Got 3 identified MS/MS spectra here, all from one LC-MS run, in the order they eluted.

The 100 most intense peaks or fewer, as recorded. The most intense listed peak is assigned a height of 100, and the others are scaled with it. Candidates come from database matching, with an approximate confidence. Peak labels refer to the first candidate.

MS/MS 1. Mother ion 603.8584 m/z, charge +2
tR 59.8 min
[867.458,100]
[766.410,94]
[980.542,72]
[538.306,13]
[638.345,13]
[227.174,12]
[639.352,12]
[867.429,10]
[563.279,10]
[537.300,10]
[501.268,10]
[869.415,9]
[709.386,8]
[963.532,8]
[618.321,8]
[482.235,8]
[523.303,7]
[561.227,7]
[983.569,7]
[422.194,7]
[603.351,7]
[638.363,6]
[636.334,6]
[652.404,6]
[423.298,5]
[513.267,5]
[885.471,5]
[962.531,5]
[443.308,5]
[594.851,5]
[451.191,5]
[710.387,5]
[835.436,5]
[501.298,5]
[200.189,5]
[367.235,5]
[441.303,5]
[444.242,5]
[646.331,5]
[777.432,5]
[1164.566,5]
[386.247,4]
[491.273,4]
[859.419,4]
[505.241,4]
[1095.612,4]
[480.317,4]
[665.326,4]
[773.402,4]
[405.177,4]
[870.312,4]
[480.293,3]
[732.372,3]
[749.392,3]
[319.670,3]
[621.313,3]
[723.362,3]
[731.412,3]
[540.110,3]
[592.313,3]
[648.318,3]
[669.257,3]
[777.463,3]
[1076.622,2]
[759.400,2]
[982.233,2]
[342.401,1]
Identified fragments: 227.174 b2; 423.298 b4-H2O; 441.303 b4; 480.317 b5-H2O; 537.300 y5; 538.306 y11-H2O++; 594.851 prec-H2O++; 621.313 y6-NH3; 638.345 y6; 652.404 b7-H2O; 709.386 y7; 710.387 y7 13C; 749.392 y8-NH3; 766.410 y8; 867.458 y9; 962.531 y10-H2O; 963.532 y10-NH3; 980.542 y10
First choice: ILLTGATGYIGK - almost certain
Intensity explained: 60%
Protein's organism: Flavobacterium johnsoniae
Neutral mass: 1205.702 Da

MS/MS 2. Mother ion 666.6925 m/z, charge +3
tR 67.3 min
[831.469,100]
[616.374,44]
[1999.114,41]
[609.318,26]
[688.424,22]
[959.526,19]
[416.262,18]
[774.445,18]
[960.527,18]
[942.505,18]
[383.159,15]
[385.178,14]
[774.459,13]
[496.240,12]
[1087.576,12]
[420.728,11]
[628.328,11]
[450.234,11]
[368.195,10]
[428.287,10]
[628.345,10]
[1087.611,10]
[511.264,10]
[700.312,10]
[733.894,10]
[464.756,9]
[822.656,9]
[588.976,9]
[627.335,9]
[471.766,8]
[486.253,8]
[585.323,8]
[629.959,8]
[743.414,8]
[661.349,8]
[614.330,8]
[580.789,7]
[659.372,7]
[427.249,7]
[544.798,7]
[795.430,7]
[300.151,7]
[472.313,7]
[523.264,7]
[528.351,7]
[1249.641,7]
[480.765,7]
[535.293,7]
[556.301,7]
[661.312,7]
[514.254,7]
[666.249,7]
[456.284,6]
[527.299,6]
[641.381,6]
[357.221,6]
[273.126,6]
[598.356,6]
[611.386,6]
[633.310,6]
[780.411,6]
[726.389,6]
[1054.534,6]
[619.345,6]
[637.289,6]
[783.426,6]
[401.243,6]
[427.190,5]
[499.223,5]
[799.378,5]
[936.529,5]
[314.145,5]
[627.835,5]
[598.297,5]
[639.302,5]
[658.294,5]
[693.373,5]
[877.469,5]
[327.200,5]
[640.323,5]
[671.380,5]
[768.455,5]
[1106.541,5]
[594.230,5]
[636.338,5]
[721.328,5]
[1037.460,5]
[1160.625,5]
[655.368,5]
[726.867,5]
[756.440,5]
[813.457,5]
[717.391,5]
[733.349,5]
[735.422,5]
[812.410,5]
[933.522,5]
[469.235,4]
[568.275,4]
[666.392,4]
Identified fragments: 314.145 NAQ internal; 327.200 IVN internal; 383.159 b4-H2O; 416.262 y3; 486.253 a5; 496.240 b5-H2O; 514.254 b5; 535.293 y10-H2O++; 598.356 y5-H2O; 609.318 b6-H2O; 616.374 y5; 627.335 b6; 628.328 y12-NH3++; 733.894 y14-H2O++; 756.440 y7-H2O; 774.445 y7; 813.457 y8-H2O; 831.469 y8; 942.505 y9-NH3; 959.526 y9; 960.527 y9 13C; 1087.576 y10
First choice: EAAEIIVNAQQGSASLLQR - almost certain
Intensity explained: 40%
Neutral mass: 1997.056 Da

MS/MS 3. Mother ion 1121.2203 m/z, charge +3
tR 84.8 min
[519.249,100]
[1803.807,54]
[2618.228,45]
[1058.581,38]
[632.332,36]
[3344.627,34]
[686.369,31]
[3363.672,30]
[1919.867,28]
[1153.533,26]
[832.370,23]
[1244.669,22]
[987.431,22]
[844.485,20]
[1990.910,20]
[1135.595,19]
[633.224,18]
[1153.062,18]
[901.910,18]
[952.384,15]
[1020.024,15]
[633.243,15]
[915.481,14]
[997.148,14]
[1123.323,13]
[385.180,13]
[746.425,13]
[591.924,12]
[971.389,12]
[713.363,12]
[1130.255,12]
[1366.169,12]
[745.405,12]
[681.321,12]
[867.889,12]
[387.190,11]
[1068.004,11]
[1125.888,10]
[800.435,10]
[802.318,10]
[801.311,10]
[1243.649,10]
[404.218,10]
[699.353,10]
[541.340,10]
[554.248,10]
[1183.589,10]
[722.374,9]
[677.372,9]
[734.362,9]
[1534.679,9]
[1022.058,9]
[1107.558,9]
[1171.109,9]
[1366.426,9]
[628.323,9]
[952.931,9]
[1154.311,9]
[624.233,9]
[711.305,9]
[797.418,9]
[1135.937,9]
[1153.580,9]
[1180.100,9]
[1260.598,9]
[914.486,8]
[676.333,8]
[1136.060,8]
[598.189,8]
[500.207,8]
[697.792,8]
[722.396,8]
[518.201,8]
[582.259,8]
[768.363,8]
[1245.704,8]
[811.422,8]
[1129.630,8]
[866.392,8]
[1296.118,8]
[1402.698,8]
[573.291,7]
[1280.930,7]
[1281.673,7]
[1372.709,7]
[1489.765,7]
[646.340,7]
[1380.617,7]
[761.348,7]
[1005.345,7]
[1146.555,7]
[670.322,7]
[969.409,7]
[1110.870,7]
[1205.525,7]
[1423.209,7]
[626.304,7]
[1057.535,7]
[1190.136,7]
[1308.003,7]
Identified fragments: 385.180 AQNA internal; 387.190 y4-NH3; 404.218 y4; 518.201 b5; 519.249 y5; 632.332 y6; 633.224 b6; 677.372 y13-H2O++; 686.369 y13++; 713.363 y14-NH3++; 745.405 y7; 801.311 b8; 802.318 b8 13C; 844.485 y8; 914.486 y18++; 969.409 b10-H2O; 987.431 b10; 1058.581 y10; 1129.630 y11; 1205.525 b12; 1243.649 y12; 1534.679 b15; 1803.807 b18-NH3; 1919.867 b19; 1990.910 b20
First choice: QNMGSDPASVAFDTLQSAVAQNADVVIIDTAGR - almost certain
Intensity explained: 38%
Protein's organism: Flavobacterium johnsoniae
Neutral mass: 3360.639 Da

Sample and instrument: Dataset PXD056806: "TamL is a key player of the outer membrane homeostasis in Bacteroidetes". The sample was prepared from Flavobacterium johnsoniae. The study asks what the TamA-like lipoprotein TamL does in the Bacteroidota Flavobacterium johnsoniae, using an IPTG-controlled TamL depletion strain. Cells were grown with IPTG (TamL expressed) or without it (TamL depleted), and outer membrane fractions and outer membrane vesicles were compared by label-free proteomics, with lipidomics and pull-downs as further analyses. Protease for the digest: trypsin. The spectra were recorded on timsTOF Pro.